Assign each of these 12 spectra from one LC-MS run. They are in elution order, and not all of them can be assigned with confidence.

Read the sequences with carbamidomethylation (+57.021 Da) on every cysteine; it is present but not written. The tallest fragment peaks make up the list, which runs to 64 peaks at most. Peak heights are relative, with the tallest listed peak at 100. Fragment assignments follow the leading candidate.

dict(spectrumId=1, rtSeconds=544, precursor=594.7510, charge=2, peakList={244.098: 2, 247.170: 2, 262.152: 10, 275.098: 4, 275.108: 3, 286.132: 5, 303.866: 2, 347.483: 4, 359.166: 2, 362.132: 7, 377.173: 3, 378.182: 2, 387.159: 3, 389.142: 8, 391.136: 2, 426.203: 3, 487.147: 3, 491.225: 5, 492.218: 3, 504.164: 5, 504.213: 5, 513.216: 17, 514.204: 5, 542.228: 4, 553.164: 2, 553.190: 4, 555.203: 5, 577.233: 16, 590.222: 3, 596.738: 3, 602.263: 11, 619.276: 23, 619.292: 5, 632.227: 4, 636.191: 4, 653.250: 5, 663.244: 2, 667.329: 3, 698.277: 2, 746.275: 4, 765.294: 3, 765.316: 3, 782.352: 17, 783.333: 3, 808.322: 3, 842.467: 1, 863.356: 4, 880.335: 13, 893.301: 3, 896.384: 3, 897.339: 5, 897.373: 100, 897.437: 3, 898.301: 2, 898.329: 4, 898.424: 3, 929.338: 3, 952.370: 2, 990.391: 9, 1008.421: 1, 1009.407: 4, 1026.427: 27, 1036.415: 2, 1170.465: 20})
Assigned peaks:
262.152,y2
275.098,b2-NH3
359.166,y3-H2O
377.173,y3
389.142,b3-H2O
491.225,y4
504.213,y8-H2O++
513.216,y8++
553.190,b4-NH3
602.263,y5-NH3
619.276,y5
698.277,b5
765.316,y6-NH3
782.352,y6
880.335,y7-NH3
897.373,y7
1008.421,y8-NH3
Suggested sequence: YQN[+0.9840]YQNDSR
Certainty: 98%
Matched intensity: 52%
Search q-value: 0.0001
Protein match: SusC-like TonB-dependent receptor (Fjoh_0403, A5FMY7)
Neutral mass: 1187.487 Da

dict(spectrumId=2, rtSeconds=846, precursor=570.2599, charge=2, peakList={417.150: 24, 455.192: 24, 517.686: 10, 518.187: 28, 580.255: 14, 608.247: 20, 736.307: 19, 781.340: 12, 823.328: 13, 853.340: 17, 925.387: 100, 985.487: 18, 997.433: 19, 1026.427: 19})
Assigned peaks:
455.192,y4
781.340,y6
925.387,y8
1026.427,y9
Suggested sequence: LTGSYYHNAN
Certainty: 90%
Matched intensity: 46%
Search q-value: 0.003
Protein match: Porin (SAMN05444388_101124, A0A1M5FVJ1)
Neutral mass: 1138.505 Da

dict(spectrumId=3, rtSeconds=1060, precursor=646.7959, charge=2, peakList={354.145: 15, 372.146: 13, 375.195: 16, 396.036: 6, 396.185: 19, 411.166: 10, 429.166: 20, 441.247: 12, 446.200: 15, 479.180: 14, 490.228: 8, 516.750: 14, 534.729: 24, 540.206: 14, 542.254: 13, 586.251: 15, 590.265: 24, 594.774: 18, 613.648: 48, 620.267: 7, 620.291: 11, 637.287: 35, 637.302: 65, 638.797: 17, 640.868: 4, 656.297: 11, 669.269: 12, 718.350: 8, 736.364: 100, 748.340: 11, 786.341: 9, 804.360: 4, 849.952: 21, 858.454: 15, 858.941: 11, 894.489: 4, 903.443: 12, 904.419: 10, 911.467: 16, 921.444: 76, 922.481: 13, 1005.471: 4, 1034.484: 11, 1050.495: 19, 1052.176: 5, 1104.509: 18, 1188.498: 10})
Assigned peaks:
354.145,b4-H2O
372.146,b4
375.195,y4
411.166,b5-H2O
429.166,b5
490.228,y5
516.750,y10-NH3++
540.206,b6-NH3
620.267,y6-NH3
637.287,y6
656.297,b7
718.350,y7-H2O
736.364,y7
786.341,b8-NH3
903.443,y9-H2O
904.419,y9-NH3
921.444,y9
Suggested sequence: N[+0.9840]GAQGQVFDGGNK
Certainty: 75%
Competing matches: NGAQ[+0.9840]GQVFDGGNK (20%)
The peaks do not settle the modification site.
Protein match: Peptidase M1 membrane alanine aminopeptidase domain-containing protein (SAMN05444388_104142, A0A1M5MDU4)
Neutral mass: 1291.577 Da

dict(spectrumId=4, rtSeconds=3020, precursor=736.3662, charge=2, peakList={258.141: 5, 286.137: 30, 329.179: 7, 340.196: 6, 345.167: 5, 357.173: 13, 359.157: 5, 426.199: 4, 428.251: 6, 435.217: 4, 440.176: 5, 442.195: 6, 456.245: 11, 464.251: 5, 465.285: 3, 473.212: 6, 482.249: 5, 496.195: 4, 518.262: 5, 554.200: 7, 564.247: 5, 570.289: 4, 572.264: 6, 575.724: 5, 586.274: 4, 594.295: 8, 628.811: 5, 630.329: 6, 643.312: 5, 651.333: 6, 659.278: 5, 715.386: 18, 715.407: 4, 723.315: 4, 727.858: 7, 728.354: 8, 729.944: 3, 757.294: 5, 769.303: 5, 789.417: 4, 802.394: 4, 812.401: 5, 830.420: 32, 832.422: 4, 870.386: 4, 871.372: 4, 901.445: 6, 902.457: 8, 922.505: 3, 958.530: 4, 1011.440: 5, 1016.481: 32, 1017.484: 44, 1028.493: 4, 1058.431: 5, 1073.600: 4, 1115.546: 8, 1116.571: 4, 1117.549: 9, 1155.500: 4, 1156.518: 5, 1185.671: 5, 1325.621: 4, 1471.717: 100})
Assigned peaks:
258.141,a3
286.137,b3
329.179,a4
357.173,b4
428.251,a5
456.245,b5
715.386,y6
727.858,precursor-NH3++
728.354,precursor-NH3++ iso1
830.420,y7
871.372,b9
901.445,y8
1016.481,y9
1115.546,y10
1155.500,b11
1325.621,b13
1471.717,precursor
Suggested sequence: GDLAVDAN[+0.9840]NHFGIK
Certainty: 98%
Matched intensity: 52%
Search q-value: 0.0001
Protein match: Peptidoglycan hydrolase (SAMN05444388_11381, A0A1M5UBY8)
Neutral mass: 1470.718 Da

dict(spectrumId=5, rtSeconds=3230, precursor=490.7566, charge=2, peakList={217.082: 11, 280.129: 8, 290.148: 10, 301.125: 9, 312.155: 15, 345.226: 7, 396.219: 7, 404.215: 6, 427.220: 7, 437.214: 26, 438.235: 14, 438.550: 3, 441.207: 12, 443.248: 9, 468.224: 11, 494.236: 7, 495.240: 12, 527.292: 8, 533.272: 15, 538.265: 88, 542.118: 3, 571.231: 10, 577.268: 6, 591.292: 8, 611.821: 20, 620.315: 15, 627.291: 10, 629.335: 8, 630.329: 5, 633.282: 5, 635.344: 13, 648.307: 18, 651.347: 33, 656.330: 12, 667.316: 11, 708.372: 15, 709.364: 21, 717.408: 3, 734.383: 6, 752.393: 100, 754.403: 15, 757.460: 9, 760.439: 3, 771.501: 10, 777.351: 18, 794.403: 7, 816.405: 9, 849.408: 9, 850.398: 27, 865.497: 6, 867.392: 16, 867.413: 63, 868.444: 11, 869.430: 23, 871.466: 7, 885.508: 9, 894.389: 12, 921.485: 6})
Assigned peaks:
217.082,internal DT
290.148,y2
312.155,b3-H2O
437.214,y3
443.248,b4
538.265,y4
651.347,y5
734.383,y6-H2O
752.393,y6
849.408,y7-H2O
850.398,y7-NH3
867.413,y7
Suggested sequence: IDTITFDR
Certainty: 99%
Matched intensity: 46%
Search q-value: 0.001
Protein match: Large ribosomal subunit protein uL18 (rplR, A0A1J7CP06)
Neutral mass: 979.499 Da

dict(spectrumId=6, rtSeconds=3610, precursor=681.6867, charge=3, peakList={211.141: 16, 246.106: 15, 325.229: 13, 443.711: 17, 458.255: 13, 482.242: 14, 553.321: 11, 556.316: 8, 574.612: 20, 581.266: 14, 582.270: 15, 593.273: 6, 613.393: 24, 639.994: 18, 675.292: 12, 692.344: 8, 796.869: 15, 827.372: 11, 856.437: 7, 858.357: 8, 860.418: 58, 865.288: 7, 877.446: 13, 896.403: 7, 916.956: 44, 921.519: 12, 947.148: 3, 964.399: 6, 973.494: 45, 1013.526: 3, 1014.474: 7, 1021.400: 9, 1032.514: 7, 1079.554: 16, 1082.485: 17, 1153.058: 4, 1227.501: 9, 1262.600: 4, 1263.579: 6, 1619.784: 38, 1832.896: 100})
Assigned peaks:
211.141,b2
246.106,internal TGS
581.266,y9++
860.418,y15++
916.956,y16++
973.494,y17++
1014.474,y8
1262.600,y10
1832.896,y16
Suggested sequence: PLITGSVLTFEHSENDRK
Certainty: 65%
Neutral mass: 2042.038 Da

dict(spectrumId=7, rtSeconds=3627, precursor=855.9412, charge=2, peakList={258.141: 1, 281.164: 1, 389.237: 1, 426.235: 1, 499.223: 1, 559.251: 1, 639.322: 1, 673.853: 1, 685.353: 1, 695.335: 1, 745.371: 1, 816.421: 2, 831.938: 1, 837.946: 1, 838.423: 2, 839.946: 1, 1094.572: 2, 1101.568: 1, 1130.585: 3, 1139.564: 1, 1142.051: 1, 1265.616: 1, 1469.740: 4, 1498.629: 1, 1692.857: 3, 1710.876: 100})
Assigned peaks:
258.141,y2-H2O
426.235,b4-H2O
695.335,b6
745.371,y7
816.421,y8
1094.572,b10
1130.585,y11
1265.616,b12
1469.740,y14
1710.876,precursor
Suggested sequence: LQTTHNLSAQGNLGEK
Certainty: 90%
Matched intensity: 85%
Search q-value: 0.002
Neutral mass: 1709.868 Da

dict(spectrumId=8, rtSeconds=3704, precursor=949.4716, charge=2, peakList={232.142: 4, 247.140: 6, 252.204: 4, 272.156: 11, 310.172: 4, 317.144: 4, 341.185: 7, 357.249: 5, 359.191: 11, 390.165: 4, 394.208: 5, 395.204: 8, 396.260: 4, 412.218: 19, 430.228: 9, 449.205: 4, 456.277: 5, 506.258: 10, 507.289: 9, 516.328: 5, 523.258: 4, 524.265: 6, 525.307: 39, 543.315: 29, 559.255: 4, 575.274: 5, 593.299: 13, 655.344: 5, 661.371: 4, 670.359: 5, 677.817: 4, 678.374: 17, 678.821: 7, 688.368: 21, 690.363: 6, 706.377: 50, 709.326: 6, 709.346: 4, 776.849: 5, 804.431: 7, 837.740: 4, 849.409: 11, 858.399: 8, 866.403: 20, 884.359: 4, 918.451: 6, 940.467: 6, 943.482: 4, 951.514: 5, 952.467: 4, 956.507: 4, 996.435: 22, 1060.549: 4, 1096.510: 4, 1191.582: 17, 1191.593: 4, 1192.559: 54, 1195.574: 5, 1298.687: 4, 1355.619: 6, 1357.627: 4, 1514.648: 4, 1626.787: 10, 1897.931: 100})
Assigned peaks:
232.142,y2
272.156,b3
395.204,y3
523.258,y5
525.307,b6-H2O
543.315,b6
688.368,b7-H2O
706.377,b7
709.326,y7
849.409,y17++
940.467,precursor-H2O++
996.435,y10
1192.559,y12
1355.619,y13
1626.787,y16
1897.931,precursor
Suggested sequence: SLALSAYPVESAGQ[+0.9840]GAYGR
Certainty: 90%
Matched intensity: 55%
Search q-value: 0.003
Protein match: Aminopeptidase N-like protein peptidase family M1 (Fjoh_3437, A5FEB2)
Neutral mass: 1896.929 Da

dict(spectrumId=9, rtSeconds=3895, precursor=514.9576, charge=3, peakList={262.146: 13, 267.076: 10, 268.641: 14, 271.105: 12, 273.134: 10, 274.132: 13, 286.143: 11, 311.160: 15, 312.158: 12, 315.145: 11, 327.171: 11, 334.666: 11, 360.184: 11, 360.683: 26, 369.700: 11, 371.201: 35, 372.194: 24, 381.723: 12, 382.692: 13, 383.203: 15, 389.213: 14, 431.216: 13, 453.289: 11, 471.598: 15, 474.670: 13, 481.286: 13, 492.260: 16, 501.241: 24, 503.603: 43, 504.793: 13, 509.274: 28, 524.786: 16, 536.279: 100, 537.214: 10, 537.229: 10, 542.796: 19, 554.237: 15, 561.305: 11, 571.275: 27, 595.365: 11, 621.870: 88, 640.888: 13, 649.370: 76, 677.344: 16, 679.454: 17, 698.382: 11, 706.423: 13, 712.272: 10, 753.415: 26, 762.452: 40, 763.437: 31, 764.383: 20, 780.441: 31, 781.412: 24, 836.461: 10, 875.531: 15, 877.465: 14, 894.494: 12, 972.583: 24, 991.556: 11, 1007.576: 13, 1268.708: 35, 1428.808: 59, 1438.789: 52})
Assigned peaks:
268.641,y5++
273.134,a2
286.143,b4++
334.666,b5++
371.201,y4-H2O
372.194,y4-NH3
381.723,y7++
382.692,b6-NH3++
389.213,y4
481.286,internal NRPI
509.274,precursor-NH3+++
536.279,y5
554.237,b4-NH3
571.275,b4
621.870,y11++
649.370,y6
753.415,a6
762.452,y7
764.383,b6-NH3
781.412,b6
875.531,y8
877.465,b7-NH3
894.494,b7
972.583,y9
1007.576,b8
1428.808,y12
Suggested sequence: NWNRPILIFQGGK
Certainty: 99%
Matched intensity: 54%
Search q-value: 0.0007
Neutral mass: 1541.851 Da

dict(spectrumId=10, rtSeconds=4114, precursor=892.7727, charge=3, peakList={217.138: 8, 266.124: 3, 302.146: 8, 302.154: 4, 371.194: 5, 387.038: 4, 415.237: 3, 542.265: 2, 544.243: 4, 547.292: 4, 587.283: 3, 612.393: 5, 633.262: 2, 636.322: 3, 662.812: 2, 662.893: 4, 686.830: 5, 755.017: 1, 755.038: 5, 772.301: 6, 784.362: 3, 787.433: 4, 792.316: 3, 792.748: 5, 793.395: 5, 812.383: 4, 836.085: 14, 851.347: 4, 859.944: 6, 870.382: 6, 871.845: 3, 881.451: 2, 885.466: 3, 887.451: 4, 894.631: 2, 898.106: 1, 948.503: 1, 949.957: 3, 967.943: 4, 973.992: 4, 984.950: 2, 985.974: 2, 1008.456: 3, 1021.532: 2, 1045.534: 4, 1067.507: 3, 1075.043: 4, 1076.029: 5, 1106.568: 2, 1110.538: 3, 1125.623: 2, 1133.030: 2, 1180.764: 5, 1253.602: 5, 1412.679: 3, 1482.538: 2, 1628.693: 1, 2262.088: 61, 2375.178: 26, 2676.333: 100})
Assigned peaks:
302.154,b3
415.237,b4
587.283,b6
812.383,b9-H2O
859.944,y14++
1021.532,y8
1045.534,y18++
1076.029,b20-H2O++
1253.602,y22++
2262.088,y20
2375.178,y21
2676.333,precursor
Suggested sequence: GIMLN[+0.9840]GGSVQHMSQLTQQEKDVFK
Certainty: 65%
Neutral mass: 2675.296 Da

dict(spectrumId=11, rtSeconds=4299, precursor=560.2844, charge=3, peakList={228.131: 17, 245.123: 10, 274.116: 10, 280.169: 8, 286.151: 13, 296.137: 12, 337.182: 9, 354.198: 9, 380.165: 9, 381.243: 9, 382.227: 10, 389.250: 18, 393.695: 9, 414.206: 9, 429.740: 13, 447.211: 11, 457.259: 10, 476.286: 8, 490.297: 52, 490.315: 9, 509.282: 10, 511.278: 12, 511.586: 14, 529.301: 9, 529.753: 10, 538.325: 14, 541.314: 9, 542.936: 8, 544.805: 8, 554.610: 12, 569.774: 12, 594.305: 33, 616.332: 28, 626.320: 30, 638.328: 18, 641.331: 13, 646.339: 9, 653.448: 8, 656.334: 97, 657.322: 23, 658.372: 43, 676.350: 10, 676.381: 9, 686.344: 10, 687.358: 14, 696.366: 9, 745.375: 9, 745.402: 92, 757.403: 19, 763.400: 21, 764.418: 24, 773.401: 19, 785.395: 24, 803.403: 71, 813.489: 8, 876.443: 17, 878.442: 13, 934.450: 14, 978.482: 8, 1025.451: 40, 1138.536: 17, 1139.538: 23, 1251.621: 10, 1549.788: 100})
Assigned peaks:
286.151,b2
389.250,y3
393.695,b6-NH3++
414.206,b3
490.297,y4
509.282,b4-H2O
554.610,precursor-NH3+++
638.328,b5-H2O
656.334,b5
658.372,y5-H2O
676.381,y5
745.402,y6
785.395,b6-H2O
803.403,b6
876.443,y7
934.450,b7
1549.788,y12
Suggested sequence: ERQIEFMS[-18.0106]WTTLR
Certainty: 70%
Neutral mass: 1677.831 Da

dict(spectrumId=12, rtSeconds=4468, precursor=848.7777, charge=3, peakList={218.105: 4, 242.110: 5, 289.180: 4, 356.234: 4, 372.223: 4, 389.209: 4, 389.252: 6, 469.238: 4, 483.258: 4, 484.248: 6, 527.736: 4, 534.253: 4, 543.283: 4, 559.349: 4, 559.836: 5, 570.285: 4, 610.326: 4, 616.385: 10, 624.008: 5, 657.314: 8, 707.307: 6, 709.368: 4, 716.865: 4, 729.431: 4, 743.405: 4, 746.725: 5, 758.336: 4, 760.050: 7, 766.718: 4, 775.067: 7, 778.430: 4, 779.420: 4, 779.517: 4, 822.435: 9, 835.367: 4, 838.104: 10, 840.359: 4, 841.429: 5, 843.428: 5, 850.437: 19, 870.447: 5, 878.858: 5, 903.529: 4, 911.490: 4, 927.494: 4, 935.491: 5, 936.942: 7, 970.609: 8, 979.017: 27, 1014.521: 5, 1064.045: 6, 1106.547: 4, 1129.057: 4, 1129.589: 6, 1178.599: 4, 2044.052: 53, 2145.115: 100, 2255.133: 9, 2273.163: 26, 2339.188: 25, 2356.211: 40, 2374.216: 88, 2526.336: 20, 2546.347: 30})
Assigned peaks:
372.223,y3-NH3
389.252,y3
483.258,b5-H2O
484.248,b5-NH3
559.349,y10++
570.285,b6-H2O
616.385,y5
657.314,b7-H2O
778.430,y13++
870.447,y15-NH3++
935.491,y16++
970.609,y9
979.017,y17++
1064.045,y19-H2O++
1178.599,y21-H2O++
2044.052,y18
2145.115,y19
2255.133,y20-H2O
2273.163,y20
2356.211,y21-H2O
2374.216,y21
Suggested sequence: GITQTSSINSHDWFGALINLNKK
Certainty: 99%
Matched intensity: 60%
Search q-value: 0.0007
Protein match: TonB-dependent Receptor Plug Domain (SAMN05444388_10978, A0A1M5S0F2)
Neutral mass: 2543.311 Da

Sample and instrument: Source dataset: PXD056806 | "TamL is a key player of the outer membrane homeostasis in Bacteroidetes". Taxon: Flavobacterium johnsoniae. Experimental condition: medium: CYE medium. Digestion protease: trypsin. The mass spectrometer used for acquisition was timsTOF Pro.